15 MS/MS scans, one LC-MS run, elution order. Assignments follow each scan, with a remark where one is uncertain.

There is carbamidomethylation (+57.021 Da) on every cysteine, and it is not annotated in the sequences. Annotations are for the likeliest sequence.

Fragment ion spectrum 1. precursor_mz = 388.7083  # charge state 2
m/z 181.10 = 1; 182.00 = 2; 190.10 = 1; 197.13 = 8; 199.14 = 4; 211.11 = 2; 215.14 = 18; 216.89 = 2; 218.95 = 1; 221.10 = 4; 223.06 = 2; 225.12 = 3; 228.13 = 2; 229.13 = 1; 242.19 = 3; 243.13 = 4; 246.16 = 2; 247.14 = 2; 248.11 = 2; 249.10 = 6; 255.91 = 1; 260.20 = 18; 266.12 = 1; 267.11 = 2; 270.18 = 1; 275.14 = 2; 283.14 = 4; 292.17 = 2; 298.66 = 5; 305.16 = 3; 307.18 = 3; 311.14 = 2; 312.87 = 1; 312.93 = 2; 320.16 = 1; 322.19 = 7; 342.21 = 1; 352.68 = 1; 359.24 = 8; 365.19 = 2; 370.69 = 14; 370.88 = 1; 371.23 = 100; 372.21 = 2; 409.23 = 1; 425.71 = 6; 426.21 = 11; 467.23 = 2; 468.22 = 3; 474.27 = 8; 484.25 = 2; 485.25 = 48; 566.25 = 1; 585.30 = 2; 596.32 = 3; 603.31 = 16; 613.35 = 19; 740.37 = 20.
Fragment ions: -
ID: unassigned

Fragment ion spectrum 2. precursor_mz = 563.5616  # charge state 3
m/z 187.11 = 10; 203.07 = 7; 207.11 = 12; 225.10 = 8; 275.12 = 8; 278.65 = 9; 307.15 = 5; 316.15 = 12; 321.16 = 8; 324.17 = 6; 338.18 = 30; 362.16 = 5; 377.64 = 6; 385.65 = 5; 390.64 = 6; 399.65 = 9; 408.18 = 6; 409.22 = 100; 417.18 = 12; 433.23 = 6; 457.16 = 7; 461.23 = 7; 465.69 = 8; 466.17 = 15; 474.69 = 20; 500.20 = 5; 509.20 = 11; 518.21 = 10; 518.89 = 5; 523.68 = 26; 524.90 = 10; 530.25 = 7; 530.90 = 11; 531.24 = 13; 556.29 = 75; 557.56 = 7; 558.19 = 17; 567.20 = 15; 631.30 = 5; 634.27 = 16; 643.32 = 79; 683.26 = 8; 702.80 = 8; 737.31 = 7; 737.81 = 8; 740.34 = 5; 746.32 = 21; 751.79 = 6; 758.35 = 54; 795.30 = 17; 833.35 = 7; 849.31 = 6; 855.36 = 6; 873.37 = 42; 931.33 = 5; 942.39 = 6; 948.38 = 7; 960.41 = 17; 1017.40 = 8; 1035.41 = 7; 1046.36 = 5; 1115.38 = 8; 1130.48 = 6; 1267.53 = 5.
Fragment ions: -
ID: no confident match

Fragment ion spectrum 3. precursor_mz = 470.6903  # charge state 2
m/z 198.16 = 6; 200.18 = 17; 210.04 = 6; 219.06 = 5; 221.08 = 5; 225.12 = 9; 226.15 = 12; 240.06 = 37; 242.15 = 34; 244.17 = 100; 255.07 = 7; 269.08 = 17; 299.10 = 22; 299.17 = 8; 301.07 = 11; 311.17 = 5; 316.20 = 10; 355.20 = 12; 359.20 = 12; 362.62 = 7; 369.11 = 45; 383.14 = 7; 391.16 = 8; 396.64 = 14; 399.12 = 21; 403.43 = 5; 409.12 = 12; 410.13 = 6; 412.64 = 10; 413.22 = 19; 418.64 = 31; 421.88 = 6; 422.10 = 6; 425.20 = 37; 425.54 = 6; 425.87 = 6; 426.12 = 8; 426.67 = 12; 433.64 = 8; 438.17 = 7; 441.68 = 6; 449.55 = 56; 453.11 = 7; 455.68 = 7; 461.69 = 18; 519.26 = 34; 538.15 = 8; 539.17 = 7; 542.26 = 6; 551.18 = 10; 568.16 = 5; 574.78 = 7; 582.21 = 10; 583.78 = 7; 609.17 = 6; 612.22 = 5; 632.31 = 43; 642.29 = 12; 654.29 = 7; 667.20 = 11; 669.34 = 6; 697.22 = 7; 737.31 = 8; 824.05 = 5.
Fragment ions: -
ID: no reliable match

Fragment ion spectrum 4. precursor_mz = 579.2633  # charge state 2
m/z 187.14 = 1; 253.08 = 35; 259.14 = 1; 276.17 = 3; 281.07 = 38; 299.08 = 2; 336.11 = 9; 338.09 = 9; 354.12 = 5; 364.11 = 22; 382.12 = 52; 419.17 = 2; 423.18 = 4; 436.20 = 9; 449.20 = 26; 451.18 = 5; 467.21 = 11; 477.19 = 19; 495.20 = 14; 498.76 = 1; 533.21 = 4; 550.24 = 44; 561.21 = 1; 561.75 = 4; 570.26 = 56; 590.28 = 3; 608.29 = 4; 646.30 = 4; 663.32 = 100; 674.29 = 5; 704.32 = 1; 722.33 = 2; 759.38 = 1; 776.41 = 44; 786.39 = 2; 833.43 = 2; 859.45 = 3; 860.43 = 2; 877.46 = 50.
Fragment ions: -
ID: unknown

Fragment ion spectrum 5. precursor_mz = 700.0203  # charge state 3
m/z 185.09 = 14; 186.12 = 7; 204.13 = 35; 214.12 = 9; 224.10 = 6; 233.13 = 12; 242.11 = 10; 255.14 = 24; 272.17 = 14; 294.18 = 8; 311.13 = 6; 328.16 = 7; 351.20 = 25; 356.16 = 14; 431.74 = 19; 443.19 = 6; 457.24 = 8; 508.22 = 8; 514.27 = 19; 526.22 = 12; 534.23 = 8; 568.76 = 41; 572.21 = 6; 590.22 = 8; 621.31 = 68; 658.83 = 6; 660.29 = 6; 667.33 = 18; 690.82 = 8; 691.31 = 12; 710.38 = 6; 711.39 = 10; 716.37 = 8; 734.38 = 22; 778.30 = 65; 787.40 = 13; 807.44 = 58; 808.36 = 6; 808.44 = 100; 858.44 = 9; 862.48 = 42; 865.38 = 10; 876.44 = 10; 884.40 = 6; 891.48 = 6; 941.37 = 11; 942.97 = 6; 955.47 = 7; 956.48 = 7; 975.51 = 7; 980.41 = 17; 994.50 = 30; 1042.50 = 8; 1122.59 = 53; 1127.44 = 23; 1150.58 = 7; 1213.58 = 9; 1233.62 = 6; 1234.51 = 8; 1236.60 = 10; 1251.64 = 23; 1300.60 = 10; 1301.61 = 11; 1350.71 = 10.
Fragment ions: -
ID: unidentified

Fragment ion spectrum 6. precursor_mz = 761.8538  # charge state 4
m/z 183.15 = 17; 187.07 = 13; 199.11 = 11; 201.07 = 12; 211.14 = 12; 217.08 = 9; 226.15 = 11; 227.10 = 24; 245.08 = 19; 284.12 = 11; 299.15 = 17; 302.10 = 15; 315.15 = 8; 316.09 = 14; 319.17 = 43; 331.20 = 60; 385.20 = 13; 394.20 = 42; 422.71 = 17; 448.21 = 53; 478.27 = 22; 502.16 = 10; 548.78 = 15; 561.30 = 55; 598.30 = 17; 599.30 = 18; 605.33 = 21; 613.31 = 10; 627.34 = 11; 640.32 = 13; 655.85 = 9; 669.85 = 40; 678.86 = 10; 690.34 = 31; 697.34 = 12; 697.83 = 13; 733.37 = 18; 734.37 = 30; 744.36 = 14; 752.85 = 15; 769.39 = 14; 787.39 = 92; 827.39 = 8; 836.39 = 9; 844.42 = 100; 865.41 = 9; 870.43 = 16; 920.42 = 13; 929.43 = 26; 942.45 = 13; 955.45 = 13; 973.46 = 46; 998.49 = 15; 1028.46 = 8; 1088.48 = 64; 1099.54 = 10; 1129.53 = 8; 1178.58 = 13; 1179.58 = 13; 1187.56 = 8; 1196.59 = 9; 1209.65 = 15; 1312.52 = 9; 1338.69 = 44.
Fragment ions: -
ID: unknown

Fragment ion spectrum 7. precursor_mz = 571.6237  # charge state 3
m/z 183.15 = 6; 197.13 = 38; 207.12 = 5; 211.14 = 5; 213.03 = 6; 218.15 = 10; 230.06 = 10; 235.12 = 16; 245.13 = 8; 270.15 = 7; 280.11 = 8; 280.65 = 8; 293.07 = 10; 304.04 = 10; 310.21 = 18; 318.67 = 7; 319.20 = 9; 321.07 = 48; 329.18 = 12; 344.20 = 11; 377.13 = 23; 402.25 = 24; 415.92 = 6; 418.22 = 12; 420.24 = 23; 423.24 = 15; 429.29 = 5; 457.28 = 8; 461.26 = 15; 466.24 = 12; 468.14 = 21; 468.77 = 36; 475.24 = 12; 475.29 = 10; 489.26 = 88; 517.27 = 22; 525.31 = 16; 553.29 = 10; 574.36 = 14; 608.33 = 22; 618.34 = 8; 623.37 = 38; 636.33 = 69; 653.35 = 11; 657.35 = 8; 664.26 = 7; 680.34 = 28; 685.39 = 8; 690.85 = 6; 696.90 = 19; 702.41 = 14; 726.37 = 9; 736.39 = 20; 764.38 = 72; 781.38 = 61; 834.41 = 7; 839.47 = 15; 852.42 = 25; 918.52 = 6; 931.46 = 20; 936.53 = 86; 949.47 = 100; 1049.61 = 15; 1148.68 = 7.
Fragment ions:
y9 936.53
b2 321.07
y12++ 623.37
y9++ 468.77
y8++ 420.24
b3 468.14
y13++ 696.90
int PVL 310.21
y10++ 525.31
y10 1049.61
y8 839.47
y7 702.41
y6 574.36
int FPV 344.20
y5 475.29
a2 293.07
y2 218.15
y3 319.20
int PHQVGV 618.34
y5-H2O 457.28
y7-NH3 685.39
b5 664.26
y11 1148.68
y12+++ 415.92
y9-H2O 918.52
ID: CCFPVLPHQVGVTAK - firm
Bond coverage: 11 of 14
Species: Chaetomium thermophilum
Probable second peptide in the scan: RFNAFQPATYDLNR/3 at m/z 571.62, with y3 402.25, b3 418.22, b4 489.26, y4 517.27, b5 636.33, y5 680.34, b6 764.38, y6 781.38, y7 852.42, y8 949.47

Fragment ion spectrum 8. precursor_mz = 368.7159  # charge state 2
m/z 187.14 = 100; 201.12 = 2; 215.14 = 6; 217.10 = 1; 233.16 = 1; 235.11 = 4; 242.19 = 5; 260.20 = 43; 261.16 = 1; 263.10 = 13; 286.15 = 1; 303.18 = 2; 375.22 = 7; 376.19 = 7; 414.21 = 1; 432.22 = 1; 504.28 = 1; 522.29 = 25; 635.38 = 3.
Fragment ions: -
ID: unknown

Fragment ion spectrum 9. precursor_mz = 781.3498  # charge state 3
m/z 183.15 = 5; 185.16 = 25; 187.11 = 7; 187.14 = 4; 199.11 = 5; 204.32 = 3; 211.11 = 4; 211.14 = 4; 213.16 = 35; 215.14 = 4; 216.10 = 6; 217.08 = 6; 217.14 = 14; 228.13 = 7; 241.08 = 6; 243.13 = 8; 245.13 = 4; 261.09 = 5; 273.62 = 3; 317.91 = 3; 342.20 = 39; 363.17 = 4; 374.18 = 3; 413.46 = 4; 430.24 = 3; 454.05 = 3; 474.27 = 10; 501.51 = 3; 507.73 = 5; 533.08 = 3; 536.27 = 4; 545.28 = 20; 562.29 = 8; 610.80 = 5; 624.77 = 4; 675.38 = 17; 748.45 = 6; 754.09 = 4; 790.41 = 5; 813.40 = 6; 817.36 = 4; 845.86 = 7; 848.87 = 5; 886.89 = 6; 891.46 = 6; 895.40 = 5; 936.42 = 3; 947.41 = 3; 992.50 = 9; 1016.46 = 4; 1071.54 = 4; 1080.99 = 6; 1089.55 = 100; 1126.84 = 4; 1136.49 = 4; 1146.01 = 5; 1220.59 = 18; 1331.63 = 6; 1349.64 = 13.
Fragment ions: -
ID: unassigned
Some peaks fit a peptide that may have been co-isolated: VLEMPTTDLGASATR/2 at m/z 781.40, with b2 213.16, b3 342.20, y6 562.29, y7 675.38, y8 790.41, y9 891.46, y10 992.50, y11 1089.55, y12 1220.59, y13 1349.64

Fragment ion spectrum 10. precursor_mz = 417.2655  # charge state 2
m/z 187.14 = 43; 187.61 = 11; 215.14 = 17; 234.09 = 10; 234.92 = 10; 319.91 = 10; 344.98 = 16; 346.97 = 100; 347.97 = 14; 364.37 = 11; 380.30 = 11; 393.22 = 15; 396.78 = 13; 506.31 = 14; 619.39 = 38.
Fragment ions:
a2 187.14
y5 619.39
b2 215.14
y3 393.22
y4 506.31
ID: TLLLFAR - fair

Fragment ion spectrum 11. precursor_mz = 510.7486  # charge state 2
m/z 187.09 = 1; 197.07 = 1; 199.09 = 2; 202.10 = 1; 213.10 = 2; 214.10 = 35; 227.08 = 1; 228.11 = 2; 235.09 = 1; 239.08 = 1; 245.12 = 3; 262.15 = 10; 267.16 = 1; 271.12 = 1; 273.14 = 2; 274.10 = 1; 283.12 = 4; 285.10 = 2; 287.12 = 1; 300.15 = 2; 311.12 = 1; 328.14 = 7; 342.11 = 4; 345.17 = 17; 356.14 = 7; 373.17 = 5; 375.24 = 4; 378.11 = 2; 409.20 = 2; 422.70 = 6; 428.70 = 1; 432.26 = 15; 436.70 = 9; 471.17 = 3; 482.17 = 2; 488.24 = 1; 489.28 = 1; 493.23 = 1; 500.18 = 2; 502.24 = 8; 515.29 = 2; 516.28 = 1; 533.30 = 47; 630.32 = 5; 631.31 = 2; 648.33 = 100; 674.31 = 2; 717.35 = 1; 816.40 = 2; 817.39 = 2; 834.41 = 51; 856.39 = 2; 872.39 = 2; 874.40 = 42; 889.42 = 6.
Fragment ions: -
ID: no confident match

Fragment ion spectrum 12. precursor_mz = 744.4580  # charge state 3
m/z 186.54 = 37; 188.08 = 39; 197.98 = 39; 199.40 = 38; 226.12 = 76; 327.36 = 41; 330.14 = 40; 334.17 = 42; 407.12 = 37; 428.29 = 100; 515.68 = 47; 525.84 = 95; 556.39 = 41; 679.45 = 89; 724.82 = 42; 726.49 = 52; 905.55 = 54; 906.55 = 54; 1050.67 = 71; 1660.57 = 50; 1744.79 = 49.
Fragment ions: -
ID: not identified

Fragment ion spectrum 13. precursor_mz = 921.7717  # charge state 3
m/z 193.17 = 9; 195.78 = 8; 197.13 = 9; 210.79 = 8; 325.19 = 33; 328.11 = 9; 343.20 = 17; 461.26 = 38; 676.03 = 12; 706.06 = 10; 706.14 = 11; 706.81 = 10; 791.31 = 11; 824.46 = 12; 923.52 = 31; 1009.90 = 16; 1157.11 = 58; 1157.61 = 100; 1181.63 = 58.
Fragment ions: -
ID: no peptide assigned

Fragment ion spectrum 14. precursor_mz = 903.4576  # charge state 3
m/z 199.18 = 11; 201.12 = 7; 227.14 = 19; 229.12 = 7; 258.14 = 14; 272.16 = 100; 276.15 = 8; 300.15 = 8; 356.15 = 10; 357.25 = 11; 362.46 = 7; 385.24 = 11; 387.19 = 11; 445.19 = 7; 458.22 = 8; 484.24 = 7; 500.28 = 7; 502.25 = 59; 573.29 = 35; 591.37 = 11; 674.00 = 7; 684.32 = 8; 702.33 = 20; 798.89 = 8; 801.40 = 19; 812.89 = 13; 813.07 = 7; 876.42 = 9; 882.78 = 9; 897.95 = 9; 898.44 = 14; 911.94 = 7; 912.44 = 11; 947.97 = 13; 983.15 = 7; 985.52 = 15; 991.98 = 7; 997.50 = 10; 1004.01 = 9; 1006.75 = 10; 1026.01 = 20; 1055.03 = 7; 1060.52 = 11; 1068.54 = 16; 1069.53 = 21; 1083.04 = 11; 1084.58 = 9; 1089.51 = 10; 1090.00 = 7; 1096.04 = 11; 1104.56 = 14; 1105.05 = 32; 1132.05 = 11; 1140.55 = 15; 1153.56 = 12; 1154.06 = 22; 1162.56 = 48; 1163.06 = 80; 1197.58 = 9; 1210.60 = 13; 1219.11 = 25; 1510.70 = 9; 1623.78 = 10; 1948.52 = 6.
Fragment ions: -
ID: no peptide assigned

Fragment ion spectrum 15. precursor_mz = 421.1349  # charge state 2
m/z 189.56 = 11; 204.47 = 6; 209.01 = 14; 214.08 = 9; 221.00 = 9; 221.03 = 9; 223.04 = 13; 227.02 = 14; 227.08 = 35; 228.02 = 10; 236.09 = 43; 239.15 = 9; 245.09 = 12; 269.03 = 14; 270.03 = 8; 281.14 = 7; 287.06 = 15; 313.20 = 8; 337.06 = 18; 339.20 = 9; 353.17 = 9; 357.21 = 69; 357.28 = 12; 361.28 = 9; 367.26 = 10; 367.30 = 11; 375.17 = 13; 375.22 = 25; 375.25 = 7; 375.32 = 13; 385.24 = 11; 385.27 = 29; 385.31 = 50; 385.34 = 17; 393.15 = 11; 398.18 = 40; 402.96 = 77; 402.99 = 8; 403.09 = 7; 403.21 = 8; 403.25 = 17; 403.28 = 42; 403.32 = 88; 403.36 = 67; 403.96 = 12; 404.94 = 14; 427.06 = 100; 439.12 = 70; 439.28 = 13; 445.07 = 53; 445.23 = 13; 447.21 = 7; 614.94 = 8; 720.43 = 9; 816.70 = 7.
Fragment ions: -
ID: no reliable match

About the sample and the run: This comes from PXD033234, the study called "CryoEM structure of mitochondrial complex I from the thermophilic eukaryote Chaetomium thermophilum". Material from Thermochaetoides thermophila was analysed. Recorded for this sample: material: purified mitochondrial complex I. Digested with trypsin. Mass spectrometer Orbitrap Fusion Lumos, fragmentation HCD.